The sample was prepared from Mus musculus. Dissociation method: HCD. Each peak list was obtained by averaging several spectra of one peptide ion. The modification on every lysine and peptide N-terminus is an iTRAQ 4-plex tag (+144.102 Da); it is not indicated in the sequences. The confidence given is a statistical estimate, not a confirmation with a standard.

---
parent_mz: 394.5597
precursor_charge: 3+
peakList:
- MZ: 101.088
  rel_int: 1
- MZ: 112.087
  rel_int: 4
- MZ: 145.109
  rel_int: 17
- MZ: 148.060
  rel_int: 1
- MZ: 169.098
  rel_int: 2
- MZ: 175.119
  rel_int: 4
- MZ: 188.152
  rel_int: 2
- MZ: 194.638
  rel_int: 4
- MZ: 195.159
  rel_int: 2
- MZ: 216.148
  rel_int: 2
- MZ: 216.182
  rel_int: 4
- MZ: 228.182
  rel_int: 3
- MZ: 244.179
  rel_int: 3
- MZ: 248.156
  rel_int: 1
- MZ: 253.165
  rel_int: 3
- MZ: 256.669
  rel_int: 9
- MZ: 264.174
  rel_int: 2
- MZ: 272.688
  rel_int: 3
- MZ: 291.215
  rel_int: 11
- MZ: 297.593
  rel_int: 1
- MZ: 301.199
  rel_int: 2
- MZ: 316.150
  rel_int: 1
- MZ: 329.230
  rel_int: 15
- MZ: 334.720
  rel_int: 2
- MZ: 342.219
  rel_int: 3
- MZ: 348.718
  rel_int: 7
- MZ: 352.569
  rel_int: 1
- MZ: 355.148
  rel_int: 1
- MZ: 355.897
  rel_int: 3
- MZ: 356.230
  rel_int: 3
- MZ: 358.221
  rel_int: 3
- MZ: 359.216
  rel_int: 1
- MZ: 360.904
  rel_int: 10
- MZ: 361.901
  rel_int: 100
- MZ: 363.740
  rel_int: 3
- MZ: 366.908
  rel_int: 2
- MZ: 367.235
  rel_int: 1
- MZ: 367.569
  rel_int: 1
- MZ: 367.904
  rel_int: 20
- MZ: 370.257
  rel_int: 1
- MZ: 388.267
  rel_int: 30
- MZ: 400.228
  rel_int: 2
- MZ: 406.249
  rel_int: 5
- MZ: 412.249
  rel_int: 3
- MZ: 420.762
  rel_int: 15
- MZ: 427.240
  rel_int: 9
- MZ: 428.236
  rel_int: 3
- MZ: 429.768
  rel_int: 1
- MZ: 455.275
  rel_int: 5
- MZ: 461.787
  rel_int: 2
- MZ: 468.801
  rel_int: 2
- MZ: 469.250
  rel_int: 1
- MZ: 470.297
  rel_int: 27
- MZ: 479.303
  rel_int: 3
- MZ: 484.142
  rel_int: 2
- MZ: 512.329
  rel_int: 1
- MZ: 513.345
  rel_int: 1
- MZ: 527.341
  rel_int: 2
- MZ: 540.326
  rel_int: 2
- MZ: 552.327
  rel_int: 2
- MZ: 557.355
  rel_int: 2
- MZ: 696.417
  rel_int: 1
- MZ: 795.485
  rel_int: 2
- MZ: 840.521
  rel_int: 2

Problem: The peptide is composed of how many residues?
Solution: A total of 7 residues.

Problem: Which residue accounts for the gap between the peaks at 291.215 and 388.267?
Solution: Peak-to-peak difference 97.052; matches proline (P), residue mass 97.053.

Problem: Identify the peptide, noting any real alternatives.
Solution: {"VNS(+79.97)IRPK": "very high, 99%"}

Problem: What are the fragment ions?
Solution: 291.22 y1, 388.27 y2, 194.64 y2(2+), 272.69 y3(2+), 329.23 y4(2+), 244.18 b1, 358.22 b2, 370.26 y2-H2O, 527.34 y3-NH3, 264.17 y3-NH3(2+), 363.74 y5-H3PO4(2+), 840.52 y6-H3PO4, 420.76 y6-H3PO4(2+), 427.24 b3-H3PO4, 540.33 b4-H3PO4, 348.72 b5-H3PO4(2+), 216.18 a1, 361.90 p-H3PO4(3+), 112.09 Imm-R-NH3, 145.11 tag ion, 428.24 b3-H3PO4 iso1